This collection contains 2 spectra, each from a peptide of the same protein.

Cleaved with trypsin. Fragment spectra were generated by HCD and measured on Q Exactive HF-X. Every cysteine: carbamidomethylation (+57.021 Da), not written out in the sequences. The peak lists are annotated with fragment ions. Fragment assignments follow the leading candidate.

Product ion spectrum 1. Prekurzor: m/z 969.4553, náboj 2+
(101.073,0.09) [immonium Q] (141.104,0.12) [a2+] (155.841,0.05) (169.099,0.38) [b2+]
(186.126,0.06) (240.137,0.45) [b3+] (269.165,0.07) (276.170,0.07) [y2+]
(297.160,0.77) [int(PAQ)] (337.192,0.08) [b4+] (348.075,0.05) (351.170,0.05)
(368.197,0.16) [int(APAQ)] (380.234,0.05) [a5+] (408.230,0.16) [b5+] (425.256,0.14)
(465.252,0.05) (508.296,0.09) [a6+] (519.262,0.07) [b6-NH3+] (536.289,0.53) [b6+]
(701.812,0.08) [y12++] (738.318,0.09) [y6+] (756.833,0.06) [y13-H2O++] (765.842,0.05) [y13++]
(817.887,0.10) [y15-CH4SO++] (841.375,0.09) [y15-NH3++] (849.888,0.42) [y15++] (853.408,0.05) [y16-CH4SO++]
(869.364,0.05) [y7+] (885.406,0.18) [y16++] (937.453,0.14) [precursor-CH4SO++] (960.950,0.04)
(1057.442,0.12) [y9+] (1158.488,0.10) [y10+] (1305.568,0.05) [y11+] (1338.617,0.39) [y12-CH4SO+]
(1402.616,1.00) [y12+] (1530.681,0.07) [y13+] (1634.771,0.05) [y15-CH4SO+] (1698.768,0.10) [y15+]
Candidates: {"PAAPAQPFTSTMGEM[Oxidation]ETR": "fairly high", "PAAPAQPFTSTM[Oxidation]GEMETR": "very low"}
The doubt is over which residue is modified.

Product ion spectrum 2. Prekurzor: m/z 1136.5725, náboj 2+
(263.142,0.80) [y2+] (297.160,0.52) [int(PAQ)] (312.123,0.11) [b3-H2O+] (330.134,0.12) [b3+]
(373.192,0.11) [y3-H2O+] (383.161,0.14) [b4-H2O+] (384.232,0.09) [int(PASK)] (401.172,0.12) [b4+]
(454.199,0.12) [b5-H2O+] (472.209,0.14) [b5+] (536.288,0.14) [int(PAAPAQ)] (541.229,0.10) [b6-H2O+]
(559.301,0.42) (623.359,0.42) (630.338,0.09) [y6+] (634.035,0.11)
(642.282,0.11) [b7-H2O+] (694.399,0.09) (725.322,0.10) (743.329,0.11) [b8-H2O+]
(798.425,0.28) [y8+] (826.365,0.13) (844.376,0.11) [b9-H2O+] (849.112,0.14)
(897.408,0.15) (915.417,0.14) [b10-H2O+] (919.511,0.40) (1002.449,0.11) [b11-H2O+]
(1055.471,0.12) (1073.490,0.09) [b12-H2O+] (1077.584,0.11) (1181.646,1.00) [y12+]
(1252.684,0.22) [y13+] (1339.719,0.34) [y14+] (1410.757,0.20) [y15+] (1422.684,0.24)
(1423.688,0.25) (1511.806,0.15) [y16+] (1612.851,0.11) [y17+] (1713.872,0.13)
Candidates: {"EEAAASTTTASAPASKPAAPAQPF": "high"}

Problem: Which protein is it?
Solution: Dihydrolipoamide acetyltransferase component of pyruvate dehydrogenase complex (CKN69_11240, A0A7Z8G3R1, Carnobacterium divergens).

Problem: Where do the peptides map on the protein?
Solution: EEAAASTTTASAPASKPAAPAQPF (285-308), PAAPAQPFTSTMGEMETR (301-318).

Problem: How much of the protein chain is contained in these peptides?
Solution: The sequence coverage is 34 of 547 residues, equal to 6%.